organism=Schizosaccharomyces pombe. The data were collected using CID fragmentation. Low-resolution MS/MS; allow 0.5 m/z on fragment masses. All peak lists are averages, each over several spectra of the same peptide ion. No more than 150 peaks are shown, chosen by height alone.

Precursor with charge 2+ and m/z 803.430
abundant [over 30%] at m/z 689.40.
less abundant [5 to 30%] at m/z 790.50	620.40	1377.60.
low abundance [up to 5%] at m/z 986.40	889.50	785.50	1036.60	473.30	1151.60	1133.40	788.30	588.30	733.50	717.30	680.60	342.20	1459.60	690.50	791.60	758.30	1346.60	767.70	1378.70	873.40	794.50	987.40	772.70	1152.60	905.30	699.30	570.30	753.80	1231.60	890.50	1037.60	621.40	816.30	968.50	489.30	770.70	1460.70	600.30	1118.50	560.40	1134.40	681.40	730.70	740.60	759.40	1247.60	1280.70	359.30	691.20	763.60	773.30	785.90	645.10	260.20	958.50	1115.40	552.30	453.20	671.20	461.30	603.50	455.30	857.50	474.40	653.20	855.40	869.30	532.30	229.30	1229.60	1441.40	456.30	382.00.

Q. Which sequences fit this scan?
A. VEPEDFVGIFNVLK
Estimated confidence: 99%

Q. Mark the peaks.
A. 473.30 (y4); 620.40 (y5); 790.50 (y7); 889.50 (y8); 1036.60 (y9); 1151.60 (y10); 1377.60 (y12); 689.40 (y12++); 986.40 (b9); 1133.40 (b10); 788.30 (a7); 474.40 (y4 M+1); 621.40 (y5 M+1); 791.60 (y7 M+1); 890.50 (y8 M+1); 987.40 (b9 M+1); 1037.60 (y9 M+1); 1134.40 (b10 M+1); 1152.60 (y10 M+1); 1378.70 (y12 M+1)

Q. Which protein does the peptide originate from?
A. Fimbrin (fim1, O59945), residues 71 to 84.

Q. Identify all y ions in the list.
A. y4, y5, y7, y8, y9, y10 and y12.

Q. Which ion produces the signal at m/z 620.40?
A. The ion y5 accounts for m/z 620.40: the last 5 residues (FNVLK), charge 1+.